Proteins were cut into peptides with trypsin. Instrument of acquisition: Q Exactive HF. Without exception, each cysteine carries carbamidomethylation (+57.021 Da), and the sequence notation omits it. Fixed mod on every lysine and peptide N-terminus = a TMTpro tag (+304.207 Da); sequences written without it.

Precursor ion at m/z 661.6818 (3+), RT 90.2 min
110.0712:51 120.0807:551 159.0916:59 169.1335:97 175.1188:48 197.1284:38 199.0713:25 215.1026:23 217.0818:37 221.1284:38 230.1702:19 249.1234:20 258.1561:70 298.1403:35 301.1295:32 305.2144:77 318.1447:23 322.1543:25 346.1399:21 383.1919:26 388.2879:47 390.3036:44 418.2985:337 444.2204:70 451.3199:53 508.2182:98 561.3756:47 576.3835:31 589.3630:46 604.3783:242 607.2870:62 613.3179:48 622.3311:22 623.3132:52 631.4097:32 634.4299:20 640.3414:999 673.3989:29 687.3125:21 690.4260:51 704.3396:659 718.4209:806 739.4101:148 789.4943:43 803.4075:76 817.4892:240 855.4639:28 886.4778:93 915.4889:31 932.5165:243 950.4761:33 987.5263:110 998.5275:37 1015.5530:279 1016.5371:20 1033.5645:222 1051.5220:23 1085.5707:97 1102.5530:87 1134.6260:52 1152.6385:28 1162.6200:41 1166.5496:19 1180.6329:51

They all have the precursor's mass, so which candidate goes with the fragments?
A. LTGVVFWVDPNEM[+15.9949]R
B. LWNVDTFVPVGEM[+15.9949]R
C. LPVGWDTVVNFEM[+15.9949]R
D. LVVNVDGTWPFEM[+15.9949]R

Option B.

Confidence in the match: almost certain
Marked peaks: y1 at 175.12, y2 at 322.15, y4 at 508.22, y5 at 607.29, y6 at 704.34, y7 at 803.41, y8 at 950.48, y9 at 1051.52, y10 at 1166.55, b1 at 418.30, b2 at 604.38, b3 at 718.42, b4 at 817.49, b5 at 932.52, b6 at 1033.56, b7 at 1180.63, y2-CH4SO at 258.16, y4-CH4SO at 444.22, y6-CH4SO at 640.34, y6-NH3 at 687.31, y7-CH4SO at 739.41, y8-CH4SO at 886.48, y9-CH4SO at 987.53, y10-CH4SO at 1102.55, b5-NH3 at 915.49, b6-H2O at 1015.55, b6-NH3 at 1016.54, b7-H2O at 1162.62, a1 at 390.30, a2 at 576.38, a3 at 690.43, a4 at 789.49, a7 at 1152.64, internal-VP-CO at 169.13, internal-VP at 197.13, internal-DT-H2O at 199.07, internal-VD at 215.10, internal-DT at 217.08, internal-TF-CO at 221.13, internal-TF at 249.12, internal-WN at 301.13, internal-PVGE at 383.19, immonium F at 120.08, immonium W at 159.09, tag ion at 305.21